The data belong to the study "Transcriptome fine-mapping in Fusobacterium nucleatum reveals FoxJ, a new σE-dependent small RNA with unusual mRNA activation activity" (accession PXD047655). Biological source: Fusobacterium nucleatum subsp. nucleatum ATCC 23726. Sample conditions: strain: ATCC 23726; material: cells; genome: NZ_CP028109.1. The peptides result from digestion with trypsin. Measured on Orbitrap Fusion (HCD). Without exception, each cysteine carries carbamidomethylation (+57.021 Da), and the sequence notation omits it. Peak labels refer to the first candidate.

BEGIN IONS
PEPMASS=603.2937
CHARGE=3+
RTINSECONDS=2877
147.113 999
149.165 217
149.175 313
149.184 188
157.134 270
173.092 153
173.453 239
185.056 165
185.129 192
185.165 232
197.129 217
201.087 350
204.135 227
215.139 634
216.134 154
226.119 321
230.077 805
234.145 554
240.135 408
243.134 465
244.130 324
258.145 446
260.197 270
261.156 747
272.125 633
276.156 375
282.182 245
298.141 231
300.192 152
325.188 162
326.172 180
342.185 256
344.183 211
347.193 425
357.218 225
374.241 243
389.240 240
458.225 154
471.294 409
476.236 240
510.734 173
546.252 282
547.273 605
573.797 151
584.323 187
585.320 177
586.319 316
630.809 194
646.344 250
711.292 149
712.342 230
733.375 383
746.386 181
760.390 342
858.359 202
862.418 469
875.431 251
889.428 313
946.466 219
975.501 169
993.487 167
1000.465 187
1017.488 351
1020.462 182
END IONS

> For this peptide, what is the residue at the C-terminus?
K, that is, lysine.

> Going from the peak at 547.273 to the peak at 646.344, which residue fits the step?
The residue mass of valine (V) is 99.068, which matches the gap of 99.071.

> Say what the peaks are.
147.113 is y(1)+ +K, 276.156 is y(2)+ +E, 347.193 is y(3)+ +A, 476.236 is y(4)+ +E, 547.273 is y(5)+ +A, 646.344 is y(6)+ +V, 760.390 is y(7)+ +N, 889.428 is y(8)+ +E, 1017.488 is y(9)+ +Q, 630.809 is y(11)++ +DK, 712.342 is y(12)++ +Y, 272.125 is b(3)+ +AAE, 258.145 is y(2)-H2O+, 458.225 is y(4)-H2O+, 1000.465 is y(9)-NH3+, 244.130 is a(3)+

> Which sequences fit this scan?
AAEIYDKQENVAEAEK
P(correct): 99%
Likely interfering peptide: IANCHDFISK (2+, m/z 602.79): 185.129 is b(2)+, 234.145 is y(2)+, 711.292 is b(6)+, 746.386 is y(6)+, 858.359 is b(7)+, 1020.462 is y(8)+